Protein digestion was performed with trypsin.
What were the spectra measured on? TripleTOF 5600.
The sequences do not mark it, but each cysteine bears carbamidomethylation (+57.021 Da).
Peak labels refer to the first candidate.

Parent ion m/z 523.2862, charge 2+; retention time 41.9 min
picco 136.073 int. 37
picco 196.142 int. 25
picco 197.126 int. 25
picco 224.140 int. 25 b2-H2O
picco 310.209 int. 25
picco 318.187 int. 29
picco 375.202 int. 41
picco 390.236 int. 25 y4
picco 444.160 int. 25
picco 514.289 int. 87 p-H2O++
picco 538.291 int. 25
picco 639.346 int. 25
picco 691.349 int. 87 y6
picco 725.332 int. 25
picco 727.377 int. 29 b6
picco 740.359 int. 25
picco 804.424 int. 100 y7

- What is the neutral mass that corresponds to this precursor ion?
  The neutral mass is 1044.558 Da, from (m/z − 1.00728) × 2.

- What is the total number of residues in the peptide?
  Its length is 9 residues.

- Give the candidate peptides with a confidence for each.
  - QILDWAATK: almost certain, 99%

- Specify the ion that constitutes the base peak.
  At m/z 804.424: y7, corresponding to the last 7 residues (LDWAATK), charge 1+.